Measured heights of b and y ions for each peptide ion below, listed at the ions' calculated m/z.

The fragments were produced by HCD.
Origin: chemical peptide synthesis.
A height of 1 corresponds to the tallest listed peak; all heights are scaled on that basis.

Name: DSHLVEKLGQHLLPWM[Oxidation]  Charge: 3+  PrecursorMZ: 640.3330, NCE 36
[166.05, 1.00] y1
[203.07, 0.02] b2
[340.13, 0.55] b3
[352.13, 0.23] y2
[449.19, 0.51] y3
[453.21, 0.29] b4
[552.28, 0.17] b5
[554.29, 0.01] b10^2+
[562.27, 0.02] y4
[622.82, 0.18] b11^2+
[679.36, 0.26] b12^2+
[681.32, 0.08] b6
[735.91, 0.24] b13^2+

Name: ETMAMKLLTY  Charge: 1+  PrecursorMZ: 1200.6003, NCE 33
[362.14, 0.32] b3
[433.18, 0.67] b4
[564.22, 0.36] b5
[637.39, 0.21] y5
[692.31, 0.13] b6
[805.39, 1.00] b7
[918.48, 0.44] b8
[1019.53, 0.15] b9

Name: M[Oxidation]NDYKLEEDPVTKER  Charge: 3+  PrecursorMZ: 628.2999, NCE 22
[175.12, 0.06] y1
[262.09, 0.05] b2
[365.22, 1.00] y6^2+
[377.11, 0.05] b3
[422.73, 0.18] y7^2+
[432.26, 0.02] y3
[487.25, 0.08] y8^2+
[520.22, 0.03] b8^2+
[533.30, 0.10] y4
[540.18, 0.03] b4
[551.77, 0.04] y9^2+
[577.74, 0.16] b9^2+
[608.31, 0.06] y10^2+
[626.26, 0.07] b10^2+
[632.37, 0.04] y5
[675.80, 0.06] b11^2+
[729.43, 0.12] y6
[753.89, 0.07] y12^2+
[811.41, 0.11] y13^2+
[854.89, 0.06] b14^2+
[868.43, 0.04] y14^2+
[910.40, 0.03] b7
[973.49, 0.03] y8
[1039.44, 0.08] b8
[1154.47, 0.29] b9

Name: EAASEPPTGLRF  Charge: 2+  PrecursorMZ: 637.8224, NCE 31
[166.09, 0.01] y1
[201.09, 0.10] b2
[272.12, 0.04] b3
[322.19, 0.01] y2
[345.70, 0.05] y6^2+
[359.16, 0.03] b4
[394.23, 0.37] y7^2+
[435.27, 0.01] y3
[488.20, 0.01] b5
[492.29, 0.02] y4
[593.34, 0.03] y5
[690.39, 0.16] y6
[787.45, 1.00] y7
[916.49, 0.07] y8
[1003.52, 0.13] y9
[1074.56, 0.08] y10